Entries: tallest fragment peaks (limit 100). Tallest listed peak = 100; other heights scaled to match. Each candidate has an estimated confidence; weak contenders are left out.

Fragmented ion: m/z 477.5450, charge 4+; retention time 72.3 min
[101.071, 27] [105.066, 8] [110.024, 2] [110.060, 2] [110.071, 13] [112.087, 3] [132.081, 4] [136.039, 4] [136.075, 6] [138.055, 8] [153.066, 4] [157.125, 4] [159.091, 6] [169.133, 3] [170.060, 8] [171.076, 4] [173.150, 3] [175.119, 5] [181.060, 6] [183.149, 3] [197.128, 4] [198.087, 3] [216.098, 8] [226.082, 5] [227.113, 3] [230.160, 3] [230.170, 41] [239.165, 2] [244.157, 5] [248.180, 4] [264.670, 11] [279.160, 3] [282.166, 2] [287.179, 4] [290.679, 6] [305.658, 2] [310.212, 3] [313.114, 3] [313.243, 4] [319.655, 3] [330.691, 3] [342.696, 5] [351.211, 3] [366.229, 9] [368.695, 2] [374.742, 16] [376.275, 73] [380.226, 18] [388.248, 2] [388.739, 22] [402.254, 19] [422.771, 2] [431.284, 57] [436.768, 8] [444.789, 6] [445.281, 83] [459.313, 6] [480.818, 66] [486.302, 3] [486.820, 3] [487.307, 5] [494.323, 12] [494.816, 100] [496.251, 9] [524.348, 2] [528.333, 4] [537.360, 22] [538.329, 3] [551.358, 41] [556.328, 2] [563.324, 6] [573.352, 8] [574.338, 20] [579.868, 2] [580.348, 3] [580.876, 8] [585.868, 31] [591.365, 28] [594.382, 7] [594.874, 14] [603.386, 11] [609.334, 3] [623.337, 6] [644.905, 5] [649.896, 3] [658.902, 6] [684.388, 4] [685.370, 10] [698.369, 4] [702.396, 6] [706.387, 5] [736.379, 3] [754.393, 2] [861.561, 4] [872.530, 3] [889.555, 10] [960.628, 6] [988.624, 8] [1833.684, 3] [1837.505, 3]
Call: [+229.1629]-GHRPVLVLSQNTK[+229.1629]
Match confidence: 99%
Other contenders: none in contention
Mods: a TMT 6/10/11-plex tag on the N-terminus and a TMT 6/10/11-plex tag on K13
Calculated mass: 1906.1518 Da
Matched intensity: 59%
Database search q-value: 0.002
Termini: one end was not made by the enzyme
Stretches of unproven order: G1-R3, P4-V5
Ions assigned: {"Imm-Q": 101.071, "Imm-H": 110.071, "Imm-R-NH3": 112.087, "internal PV-CO": 169.133, "internal PV": 197.128, "internal SQ-H2O": 198.087, "internal SQ": 216.098, "y(2)-H2O++": 230.160, "whole tag": 230.170, "y(2)++": 239.165, "b(3)-NH3++": 282.166, "y(3)-H2O++": 287.179, "b(3)++": 290.679, "internal PVL": 310.212, "b(4)-NH3++": 330.691, "y(4)-H2O++": 351.211, "y(1)": 376.275, "b(5)-NH3++": 380.226, "b(5)++": 388.739, "b(6)-NH3++": 436.768, "b(6)++": 445.281, "y(2)-H2O": 459.313, "b(7)-NH3++": 486.302, "b(7)++": 494.816, "b(8)++": 551.358, "b(3)-NH3": 563.324, "y(3)-H2O": 573.352, "y(3)-NH3": 574.338, "b(3)": 580.348, "b(9)-H2O++": 585.868, "y(3)": 591.365, "b(9)++": 594.874, "b(10)-H2O++": 649.896, "b(10)++": 658.902, "y(4)-NH3": 702.396, "a(6)": 861.561, "b(6)-NH3": 872.530, "b(6)": 889.555, "a(7)": 960.628, "b(7)": 988.624}

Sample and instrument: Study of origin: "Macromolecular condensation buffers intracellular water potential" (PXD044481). The sample was taken from Mus musculus. Experimental condition: material: primary lung fibroblasts; tmt channels: control, hypoosmotic, hyperosmotic, low temperature, high temperature (duplicates) mixed in one run. Proteolysis: trypsin. Spectra from Q Exactive, fragmentation method HCD.